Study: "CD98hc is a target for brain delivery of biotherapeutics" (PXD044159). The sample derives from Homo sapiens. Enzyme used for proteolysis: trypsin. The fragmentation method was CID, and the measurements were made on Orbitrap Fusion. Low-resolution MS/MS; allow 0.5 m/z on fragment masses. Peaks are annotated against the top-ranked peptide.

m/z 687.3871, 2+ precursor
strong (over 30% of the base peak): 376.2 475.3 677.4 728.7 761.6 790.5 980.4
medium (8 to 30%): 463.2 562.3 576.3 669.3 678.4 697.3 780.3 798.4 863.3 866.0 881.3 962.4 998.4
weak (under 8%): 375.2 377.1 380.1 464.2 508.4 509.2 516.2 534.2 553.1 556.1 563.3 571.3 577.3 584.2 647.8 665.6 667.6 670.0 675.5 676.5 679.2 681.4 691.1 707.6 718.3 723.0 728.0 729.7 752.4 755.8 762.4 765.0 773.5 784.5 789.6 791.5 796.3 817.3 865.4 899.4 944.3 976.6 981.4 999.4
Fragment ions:
| m/z | ion |
|---|---|
| 376.2 | y1 |
| 677.4 | y4 |
| 475.3 | y2 |
| 790.5 | y5 |
| 980.4 | b8-H2O |
| 576.3 | y3 |
| 998.4 | b8 |
| 669.3 | a5 |
| 881.3 | b7-H2O |
| 562.3 | y7++ |
| 697.3 | b5 |
| 780.3 | b6-H2O |
| 798.4 | b6 |
| 976.6 | y6 |
| 981.4 | b8-H2O M+1 |
| 899.4 | b7 |
| 584.2 | b4 |
| 377.1 | y1 M+1 |
| 577.3 | y3 M+1 |
| 380.1 | b3-H2O |
| 999.4 | b8 M+1 |
| 791.5 | y5 M+1 |
Candidate: YSFWLTTVK(tmt)
Match probability: 99%
PTMs: a TMT 6/10/11-plex tag on K9
Molecular formula: C65[13C]4H101N12[15N]O16
Explained intensity: 61%
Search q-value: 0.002
Source protein: Collagen alpha-4(IV) chain (COL4A4, P53420)
Position in protein: 1648-1656
Species: Homo sapiens